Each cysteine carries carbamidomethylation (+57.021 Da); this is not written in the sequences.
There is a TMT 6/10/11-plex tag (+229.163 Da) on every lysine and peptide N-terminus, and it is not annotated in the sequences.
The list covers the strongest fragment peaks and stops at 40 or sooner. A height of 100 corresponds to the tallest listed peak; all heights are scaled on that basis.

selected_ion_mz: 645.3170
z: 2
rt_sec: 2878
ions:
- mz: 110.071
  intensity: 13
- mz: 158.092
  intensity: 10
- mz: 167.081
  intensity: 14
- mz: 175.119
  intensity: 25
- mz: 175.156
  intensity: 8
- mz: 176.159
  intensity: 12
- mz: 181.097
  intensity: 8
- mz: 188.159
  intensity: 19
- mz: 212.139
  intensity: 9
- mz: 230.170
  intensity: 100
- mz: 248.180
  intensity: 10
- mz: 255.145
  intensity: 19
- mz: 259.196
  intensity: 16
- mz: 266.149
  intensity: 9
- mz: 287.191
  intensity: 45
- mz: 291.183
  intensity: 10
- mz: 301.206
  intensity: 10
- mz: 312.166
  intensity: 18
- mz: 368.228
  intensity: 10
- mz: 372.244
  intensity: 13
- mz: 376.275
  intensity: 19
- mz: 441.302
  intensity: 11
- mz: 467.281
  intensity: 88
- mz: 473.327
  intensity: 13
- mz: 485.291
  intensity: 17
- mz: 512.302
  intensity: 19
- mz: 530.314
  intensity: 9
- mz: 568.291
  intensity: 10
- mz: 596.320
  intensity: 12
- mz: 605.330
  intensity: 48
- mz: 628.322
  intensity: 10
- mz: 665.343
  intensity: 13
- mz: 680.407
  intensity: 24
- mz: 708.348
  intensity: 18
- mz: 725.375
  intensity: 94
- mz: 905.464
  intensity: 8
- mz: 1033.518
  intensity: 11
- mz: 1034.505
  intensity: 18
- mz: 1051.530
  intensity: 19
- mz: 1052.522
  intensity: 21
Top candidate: GPT(ph)PPAMGPR - fairly confident
Modified residues: phosphorylation on T3; Formula: C50[13C]4H90N14[15N]O17PS; Precursor error: -0.6 ppm; Bonds covered: 4 of 9; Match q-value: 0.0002
Fragment assignments:
mz,ion
175.119,y1
628.322,y6
725.375,y7
287.191,b1
158.092,y1-NH3
255.145,y2-NH3
312.166,y3-NH3
708.348,y7-NH3
905.464,y9-H3PO4
467.281,b3-H3PO4
259.196,a1
596.320,precursor-H3PO4 2+
266.149,internal PPA
230.170,intact tag

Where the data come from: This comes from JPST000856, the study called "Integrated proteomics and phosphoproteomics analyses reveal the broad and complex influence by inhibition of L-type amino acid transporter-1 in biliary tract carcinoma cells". The sample is from Homo sapiens. Four biliary tract cancer cell lines were treated with the LAT1-specific inhibitor JPH203 to examine changes in protein expression and phosphorylation signalling. Treated and control samples of each cell line were labelled with tandem mass tags and analysed as whole proteome and as IMAC-enriched phosphoproteome, each labelled set split into several fractions. Experimental condition: strain: KKU-100; material: biliary tract cancer cells; extract: IMAC phosphopeptide enrichment. Digestion of the proteins employed trypsin. The mass spectrometer was Q Exactive.